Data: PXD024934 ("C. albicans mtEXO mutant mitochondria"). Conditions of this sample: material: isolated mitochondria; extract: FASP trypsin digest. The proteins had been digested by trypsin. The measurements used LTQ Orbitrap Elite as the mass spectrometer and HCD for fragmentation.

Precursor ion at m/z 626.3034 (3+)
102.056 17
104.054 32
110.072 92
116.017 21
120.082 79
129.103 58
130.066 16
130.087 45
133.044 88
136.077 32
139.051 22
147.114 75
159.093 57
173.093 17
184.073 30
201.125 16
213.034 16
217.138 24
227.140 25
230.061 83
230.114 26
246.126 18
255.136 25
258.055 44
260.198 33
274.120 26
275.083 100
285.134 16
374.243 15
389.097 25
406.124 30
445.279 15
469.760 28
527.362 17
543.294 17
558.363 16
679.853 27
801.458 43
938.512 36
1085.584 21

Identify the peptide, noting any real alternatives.
C[+57.0215]NMLSWFHNELANLK (confident)

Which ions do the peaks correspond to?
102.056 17 imm. E
104.054 32 imm. M
110.072 92 imm. H
116.017 21 ?
120.082 79 imm. F
129.103 58 y1-18
130.066 16 ?
130.087 45 y1-17
133.044 88 a1
136.077 32 ?
139.051 22 ?
147.114 75 y1
159.093 57 imm. W
173.093 17 ?
184.073 30 ?
201.125 16 internal-LS
213.034 16 ?
217.138 24 ?
227.140 25 ?
230.061 83 ?
230.114 26 ?
246.126 18 internal-SW-28
255.136 25 ?
258.055 44 b2-17
260.198 33 y2
274.120 26 internal-SW
275.083 100 b2
285.134 16 internal-FH
374.243 15 y3
389.097 25 b3-17
406.124 30 b3
445.279 15 y4
469.760 28 y8^2
527.362 17 ?
543.294 17 y9^2
558.363 16 y5
679.853 27 y11^2
801.458 43 y7
938.512 36 y8
1085.584 21 y9